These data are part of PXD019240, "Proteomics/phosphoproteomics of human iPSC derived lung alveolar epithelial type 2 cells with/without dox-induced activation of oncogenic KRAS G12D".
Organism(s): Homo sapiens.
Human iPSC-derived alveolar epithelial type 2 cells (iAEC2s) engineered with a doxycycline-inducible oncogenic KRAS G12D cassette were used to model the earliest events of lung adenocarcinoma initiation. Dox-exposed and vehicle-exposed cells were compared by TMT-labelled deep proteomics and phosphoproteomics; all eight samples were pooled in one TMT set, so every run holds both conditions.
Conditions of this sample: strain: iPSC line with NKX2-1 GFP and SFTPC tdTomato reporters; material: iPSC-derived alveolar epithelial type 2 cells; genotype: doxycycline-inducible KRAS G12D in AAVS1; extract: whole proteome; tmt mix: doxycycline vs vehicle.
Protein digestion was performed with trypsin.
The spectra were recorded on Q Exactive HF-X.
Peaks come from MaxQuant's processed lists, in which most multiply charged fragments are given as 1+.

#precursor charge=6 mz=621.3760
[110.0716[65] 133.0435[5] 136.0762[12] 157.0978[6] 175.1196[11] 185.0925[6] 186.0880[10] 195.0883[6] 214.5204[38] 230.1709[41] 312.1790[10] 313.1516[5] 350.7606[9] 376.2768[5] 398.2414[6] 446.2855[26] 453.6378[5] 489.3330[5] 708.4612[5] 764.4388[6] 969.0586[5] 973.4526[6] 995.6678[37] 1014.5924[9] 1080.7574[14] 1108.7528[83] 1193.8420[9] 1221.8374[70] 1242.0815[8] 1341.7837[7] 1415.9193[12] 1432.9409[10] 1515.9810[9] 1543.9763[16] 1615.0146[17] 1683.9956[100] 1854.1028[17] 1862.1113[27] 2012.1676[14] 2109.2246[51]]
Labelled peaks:
imm H	110.0716
internal-PS-CO	157.0978
y1	175.1196
internal-PS	185.0925
internal-GQ	186.0880
internal-HG	195.0883
cleaved tag	230.1709
internal-PSQ	313.1516
b2^2+	350.7606
b8^3+	453.6378
b5-H2O^2+	489.3330
b9^2+	708.4612
b5	995.6678
y6	1014.5924
a6	1080.7574
b6	1108.7528
a7	1193.8420
b7	1221.8374
b9	1415.9193
a10	1515.9810
b10	1543.9763
b11	1615.0146
y10	1683.9956
y12	1854.1028
parent^2+	1862.1113
y14	2012.1676
y15	2109.2246
First choice: (+229.16)-LK(+229.16)PPTLIHGQAPSAGLPSQK(+229.16)PK(+229.16)EQQR
Match confidence: 99%
Next best: none
Chemical formula: C156[13C]16H288N42[15N]4O44
Calculated mass: 3722.2131 Da
Mass error: -0.2 ppm
Intensity explained: 82%
Bond coverage: 13 of 25
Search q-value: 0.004
Protein match: Ran-binding protein 3 (RANBP3, Q9H6Z4)
Location: 144-169